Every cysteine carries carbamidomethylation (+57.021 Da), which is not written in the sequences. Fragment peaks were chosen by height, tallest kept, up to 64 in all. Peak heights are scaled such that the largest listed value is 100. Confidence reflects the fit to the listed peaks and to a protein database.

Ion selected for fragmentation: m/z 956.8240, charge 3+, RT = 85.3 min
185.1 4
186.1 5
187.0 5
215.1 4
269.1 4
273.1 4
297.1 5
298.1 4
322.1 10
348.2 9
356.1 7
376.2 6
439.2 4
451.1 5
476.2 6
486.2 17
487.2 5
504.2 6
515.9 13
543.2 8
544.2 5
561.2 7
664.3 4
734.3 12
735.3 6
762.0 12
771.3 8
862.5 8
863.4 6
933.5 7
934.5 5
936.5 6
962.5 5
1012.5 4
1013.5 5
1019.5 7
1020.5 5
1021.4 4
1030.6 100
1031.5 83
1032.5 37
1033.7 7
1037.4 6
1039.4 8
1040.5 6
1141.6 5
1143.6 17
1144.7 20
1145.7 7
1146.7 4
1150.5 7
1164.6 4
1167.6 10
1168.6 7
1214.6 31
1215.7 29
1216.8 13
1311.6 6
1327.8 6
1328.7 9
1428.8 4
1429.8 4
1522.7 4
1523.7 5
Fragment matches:
y9 1030.6
y9 M+1 1031.5
y11 1214.6
y11 M+1 1215.7
b7-18 486.2
y10 1143.6
y9^2 515.9
y6 734.3
y2 322.1
b15 1167.6
a5 348.2
b8-18 543.2
b14 1039.4
b19^2 771.3
y7 862.5
y8 933.5
b8 561.2
b15 M+1 1168.6
b15-17 1150.5
a7 476.2
b7 504.2
y6 M+1 735.3
y12 1327.8
b5 376.2
b14 M+1 1040.5
b17 1311.6
y3 451.1
y8 M+1 934.5
y9-17 1013.5
b7-18 M+1 487.2
b19-18 1523.7
y13 1428.8
y12^2 664.3
y13 M+1 1429.8
y9-18 1012.5
Ranked matches:
1. GGGGFGAGPGPGGLQSGQ[+0.9840]TIALPAQGLIEFR (low, 45%)
2. GGGGFGAGPGPGGLQ[+0.9840]SGQTIALPAQGLIEFR (low, 45%)
The doubt is over which residue is modified.
From protein: Transcriptional regulator protein Pur-beta (PURB, Q96QR8)
Protein positions: 153-183
Precursor neutral mass: 2867.450 Da

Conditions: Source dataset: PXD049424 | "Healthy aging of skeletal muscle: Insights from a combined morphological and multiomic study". Species: Homo sapiens. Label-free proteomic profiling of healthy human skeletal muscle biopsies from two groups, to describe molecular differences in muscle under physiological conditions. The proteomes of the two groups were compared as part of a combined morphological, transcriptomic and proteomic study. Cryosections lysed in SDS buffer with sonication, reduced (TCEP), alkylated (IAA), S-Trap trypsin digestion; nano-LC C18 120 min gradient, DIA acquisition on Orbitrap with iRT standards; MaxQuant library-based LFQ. Sample details: material: skeletal muscle biopsy; clinical group: healthy (no neuromuscular disorder); extract: whole tissue protein lysate, tryptic digest. The peptides result from digestion with trypsin. Precursors were fragmented using HCD; instrument: Orbitrap Fusion Lumos. Fragment masses are of low resolution, good to about 0.5 m/z.